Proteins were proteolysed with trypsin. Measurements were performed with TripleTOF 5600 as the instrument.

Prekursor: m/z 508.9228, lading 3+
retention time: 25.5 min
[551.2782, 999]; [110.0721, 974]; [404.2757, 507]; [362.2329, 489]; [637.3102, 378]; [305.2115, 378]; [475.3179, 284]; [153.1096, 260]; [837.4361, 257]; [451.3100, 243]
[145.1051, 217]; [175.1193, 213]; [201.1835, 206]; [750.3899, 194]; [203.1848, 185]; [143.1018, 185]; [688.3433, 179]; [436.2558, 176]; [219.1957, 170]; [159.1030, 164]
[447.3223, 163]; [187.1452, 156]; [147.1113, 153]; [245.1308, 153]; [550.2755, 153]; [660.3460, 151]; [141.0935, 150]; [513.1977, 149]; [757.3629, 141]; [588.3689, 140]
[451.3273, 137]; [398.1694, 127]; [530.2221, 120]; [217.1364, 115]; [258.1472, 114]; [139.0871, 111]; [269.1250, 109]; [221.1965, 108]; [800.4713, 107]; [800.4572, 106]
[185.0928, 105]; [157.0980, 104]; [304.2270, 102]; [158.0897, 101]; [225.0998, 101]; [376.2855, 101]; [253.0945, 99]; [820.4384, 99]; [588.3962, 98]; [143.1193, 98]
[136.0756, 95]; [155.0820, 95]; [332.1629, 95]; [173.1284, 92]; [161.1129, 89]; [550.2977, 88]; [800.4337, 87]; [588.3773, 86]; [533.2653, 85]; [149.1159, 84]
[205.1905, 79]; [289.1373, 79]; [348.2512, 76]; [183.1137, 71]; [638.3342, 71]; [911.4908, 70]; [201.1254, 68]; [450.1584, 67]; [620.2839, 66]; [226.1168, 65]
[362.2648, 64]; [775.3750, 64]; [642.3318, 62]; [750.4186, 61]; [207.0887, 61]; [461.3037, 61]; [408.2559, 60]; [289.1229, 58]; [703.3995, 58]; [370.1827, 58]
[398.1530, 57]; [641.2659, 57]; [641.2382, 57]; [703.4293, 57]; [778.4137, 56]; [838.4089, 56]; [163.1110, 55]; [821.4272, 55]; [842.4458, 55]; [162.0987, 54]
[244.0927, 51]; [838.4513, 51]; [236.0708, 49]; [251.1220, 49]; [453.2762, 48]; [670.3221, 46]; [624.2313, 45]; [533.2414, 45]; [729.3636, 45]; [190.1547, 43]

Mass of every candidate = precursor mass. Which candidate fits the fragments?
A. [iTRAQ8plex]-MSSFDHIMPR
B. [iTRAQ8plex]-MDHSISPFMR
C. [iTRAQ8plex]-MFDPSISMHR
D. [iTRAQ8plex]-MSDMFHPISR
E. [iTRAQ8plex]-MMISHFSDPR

The answer is B, [iTRAQ8plex]-MDHSISPFMR. The counts of b and y ions that match are 2 for A, 9 for B, 2 for C, 2 for D and 2 for E.

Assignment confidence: 99%
Peak identities:
* 110.0721 = immonium H
* 158.0897 = y1-NH3
* 175.1193 = y1
* 289.1373 = y2-NH3
* 305.2115 = whole tag
* 332.1629 = internal-SPF
* 408.2559 = a1
* 436.2558 = b1
* 533.2653 = b2-H2O
* 550.2755 = y4
* 551.2782 = b2
* 620.2839 = y5-NH3
* 637.3102 = y5
* 660.3460 = a3
* 670.3221 = b3-H2O
* 688.3433 = b3
* 750.3899 = y6
* 757.3629 = b4-H2O
* 775.3750 = b4
* 837.4361 = y7